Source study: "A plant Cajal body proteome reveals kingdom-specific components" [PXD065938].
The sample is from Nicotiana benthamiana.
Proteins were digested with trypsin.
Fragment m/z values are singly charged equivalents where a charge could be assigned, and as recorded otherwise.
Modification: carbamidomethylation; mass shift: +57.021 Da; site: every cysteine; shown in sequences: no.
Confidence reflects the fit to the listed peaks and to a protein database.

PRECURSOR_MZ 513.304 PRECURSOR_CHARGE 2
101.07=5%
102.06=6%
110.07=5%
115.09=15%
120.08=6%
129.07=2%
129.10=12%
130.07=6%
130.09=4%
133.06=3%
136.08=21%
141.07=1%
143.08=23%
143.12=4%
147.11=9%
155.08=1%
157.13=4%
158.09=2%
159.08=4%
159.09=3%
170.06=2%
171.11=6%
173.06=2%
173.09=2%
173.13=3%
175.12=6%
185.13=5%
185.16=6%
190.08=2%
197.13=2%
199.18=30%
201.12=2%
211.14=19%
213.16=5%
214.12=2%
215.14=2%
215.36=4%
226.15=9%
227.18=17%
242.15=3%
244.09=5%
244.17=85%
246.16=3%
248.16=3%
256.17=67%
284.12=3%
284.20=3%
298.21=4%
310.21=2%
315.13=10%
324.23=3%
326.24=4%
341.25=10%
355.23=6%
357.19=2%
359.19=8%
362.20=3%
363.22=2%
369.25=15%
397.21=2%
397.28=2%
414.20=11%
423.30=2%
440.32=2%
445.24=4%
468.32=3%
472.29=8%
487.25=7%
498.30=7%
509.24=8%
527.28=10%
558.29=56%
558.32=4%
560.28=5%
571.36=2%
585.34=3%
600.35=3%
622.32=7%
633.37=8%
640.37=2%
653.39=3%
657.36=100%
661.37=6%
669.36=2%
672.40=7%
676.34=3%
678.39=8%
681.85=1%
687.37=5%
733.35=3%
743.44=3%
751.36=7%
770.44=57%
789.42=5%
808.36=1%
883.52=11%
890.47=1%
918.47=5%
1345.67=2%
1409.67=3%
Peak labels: y(1) +K 147.11, y(2) +P 244.17, y(3) +D 359.19, y(4) +Q 487.25, y(5) +A 558.29, y(6) +V 657.36, y(7) +L 770.44, y(8) +L 883.52, b(2) +AA 143.08, b(3) +L 256.17, b(4) +L 369.25, b(5) +V 468.32, y(1)-18 129.10, y(1)-17 130.09, y(2)-18 226.15, a(2) 115.09, a(4) 341.25, a(5) 440.32, VA-28 internal 143.12, AL-28 internal 157.13, VA internal 171.11, AL internal 185.13, LV-28 internal 185.16, LL-28 internal 199.18, LV internal 213.16, LL internal 227.18, QD internal 244.09, LVA internal 284.20, ALL internal 298.21, AQD internal 315.13, ALLV internal 397.28, VAQD internal 414.20, immonium Q 101.07
Putative peptide: AALLVAQDPK
Probability: 0.99
Elemental formula: C46H80N12O14; Monoisotopic mass: 1024.5917 Da; Explained intensity: 68%; Bonds covered: 8 of 9; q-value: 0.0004; Precursor neutral mass: 1024.593 Da; Order not fixed by the main ion series: none